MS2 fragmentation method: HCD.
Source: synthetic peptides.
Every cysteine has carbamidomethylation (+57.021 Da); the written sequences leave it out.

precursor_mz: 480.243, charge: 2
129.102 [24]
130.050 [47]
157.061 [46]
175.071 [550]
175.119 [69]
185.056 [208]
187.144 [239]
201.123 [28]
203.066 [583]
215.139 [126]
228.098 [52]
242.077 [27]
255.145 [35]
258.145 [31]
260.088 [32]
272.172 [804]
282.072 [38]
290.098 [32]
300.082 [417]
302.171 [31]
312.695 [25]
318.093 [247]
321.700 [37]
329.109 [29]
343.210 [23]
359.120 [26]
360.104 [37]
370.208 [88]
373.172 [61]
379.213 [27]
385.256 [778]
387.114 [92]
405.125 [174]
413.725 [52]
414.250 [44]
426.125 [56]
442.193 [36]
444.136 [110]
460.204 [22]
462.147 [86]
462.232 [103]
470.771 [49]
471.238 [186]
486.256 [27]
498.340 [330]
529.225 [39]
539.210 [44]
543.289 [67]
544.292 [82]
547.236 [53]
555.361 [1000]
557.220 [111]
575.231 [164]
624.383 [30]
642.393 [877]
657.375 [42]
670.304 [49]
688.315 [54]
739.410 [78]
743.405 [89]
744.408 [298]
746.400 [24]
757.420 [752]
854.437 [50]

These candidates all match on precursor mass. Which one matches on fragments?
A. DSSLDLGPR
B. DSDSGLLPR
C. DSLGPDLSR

B, which is DSDSGLLPR.

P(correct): 0.99
Labelled peaks: a2 at 175.071, y1 at 175.119, b2-H2O at 185.056, b2 at 203.066, int DSG-H2O at 242.077, y2-NH3 at 255.145, int SGL at 258.145, int DSG at 260.088, y2 at 272.172, a3 at 290.098, b3-H2O at 300.082, y6-H2O^2+ at 312.695, b3 at 318.093, y6^2+ at 321.700, y7-H2O^2+ at 370.208, int DSGL at 373.172, y7^2+ at 379.213, y3 at 385.256, b4-H2O at 387.114, b4 at 405.125, y8-H2O^2+ at 413.725, b5-H2O at 444.136, b5 at 462.147, precursor-H2O^2+ at 471.238, y4 at 498.340, a6 at 547.236, y5 at 555.361, b6-H2O at 557.220, b6 at 575.231, y6-H2O at 624.383, y6 at 642.393, b7-H2O at 670.304, b7 at 688.315, y7-H2O at 739.410, y7 at 757.420
Another precursor seems to contribute: TLSLEAPAR (2+), giving b2 at 215.139, b3 at 302.171, y3 at 343.210, y5 at 543.289, y7 at 743.405